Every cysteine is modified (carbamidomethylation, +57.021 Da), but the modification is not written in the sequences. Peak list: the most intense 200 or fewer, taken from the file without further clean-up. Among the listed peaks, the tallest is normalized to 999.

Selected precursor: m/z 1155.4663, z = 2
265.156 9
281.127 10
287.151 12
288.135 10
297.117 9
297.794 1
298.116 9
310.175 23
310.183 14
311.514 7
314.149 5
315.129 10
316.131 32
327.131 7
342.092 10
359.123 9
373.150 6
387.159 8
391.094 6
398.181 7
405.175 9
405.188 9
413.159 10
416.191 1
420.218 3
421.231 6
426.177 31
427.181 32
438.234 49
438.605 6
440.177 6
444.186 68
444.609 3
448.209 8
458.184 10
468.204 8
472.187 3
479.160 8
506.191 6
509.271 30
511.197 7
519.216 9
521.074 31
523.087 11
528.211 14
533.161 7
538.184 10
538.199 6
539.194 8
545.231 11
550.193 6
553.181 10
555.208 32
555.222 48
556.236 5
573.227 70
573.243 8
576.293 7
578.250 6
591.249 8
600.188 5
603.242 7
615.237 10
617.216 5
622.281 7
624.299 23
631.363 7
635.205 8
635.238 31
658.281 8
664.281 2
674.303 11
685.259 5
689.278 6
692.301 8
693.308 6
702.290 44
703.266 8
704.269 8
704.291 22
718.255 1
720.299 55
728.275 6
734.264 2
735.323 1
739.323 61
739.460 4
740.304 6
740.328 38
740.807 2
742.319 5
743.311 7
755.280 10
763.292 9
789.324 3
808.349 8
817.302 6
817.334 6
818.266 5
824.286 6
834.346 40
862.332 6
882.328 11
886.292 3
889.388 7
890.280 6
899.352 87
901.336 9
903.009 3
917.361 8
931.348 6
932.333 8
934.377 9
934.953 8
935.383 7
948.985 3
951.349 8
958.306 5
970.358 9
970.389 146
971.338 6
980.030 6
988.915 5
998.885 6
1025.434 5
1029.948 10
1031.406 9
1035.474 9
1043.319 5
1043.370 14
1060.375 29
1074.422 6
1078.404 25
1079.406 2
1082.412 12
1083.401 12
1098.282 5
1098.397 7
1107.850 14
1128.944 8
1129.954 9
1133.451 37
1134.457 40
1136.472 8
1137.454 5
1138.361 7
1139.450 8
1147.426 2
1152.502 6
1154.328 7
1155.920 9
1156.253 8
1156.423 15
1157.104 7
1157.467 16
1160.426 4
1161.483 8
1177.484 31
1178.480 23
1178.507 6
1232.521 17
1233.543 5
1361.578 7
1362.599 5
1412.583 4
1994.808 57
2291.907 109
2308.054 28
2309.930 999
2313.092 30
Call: EWQEFNDEVYACDDAQYK
Certainty: 99%
Alternatives: none
Chemical formula: C101H136N24O37S | Calculated monoisotopic mass: 2308.9219 Da | Mass error: -1.7 ppm | Share of listed intensity explained: 65% | Backbone bonds with an ion: 15 of 17 | Protein match: NPC intracellular sterol transporter 1-related protein 1 (NCR1, Q12200) | Protein positions: 212-229 | Species: Saccharomyces cerevisiae | Precursor neutral mass: 2308.918 Da | Order not fixed by the main ion series: E1-W2, Y17-K18
Ion assignments:
288.135 → a2
298.116 → b2-H2O
310.175 → y2
315.129 → int(DAQ)
316.131 → b2
405.175 → int(QEF)
416.191 → a3
426.177 → b3-H2O
438.234 → y3
444.186 → b3
458.184 → int(NDEV)
509.271 → y4
519.216 → int(QEFN)
545.231 → a4
555.222 → b4-H2O
573.227 → b4
624.299 → y5
692.301 → a5
693.308 → a5 iso1
702.290 → b5-H2O
703.266 → b5-NH3
720.299 → b5
739.323 → y6
740.328 → y6 iso1
817.302 → b6-NH3
834.346 → b6
882.328 → y7-NH3
899.352 → y7
931.348 → b7-H2O
932.333 → b7-NH3
970.389 → y8
1078.404 → b8
1079.406 → b8 iso1
1133.451 → y9
1134.457 → y9 iso1
1177.484 → b9
1178.480 → b9 iso1
1232.521 → y10
1361.578 → y11
1994.808 → y16
2309.930 → parent

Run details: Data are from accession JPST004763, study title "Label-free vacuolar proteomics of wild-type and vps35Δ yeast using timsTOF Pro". The sample was taken from Saccharomyces cerevisiae. Sample conditions: strain: BY4741; material: isolated vacuoles; genotype: vps35 deletion; time: stationary phase. Peptides were generated by digestion with trypsin. Source instrument: timsTOF Pro.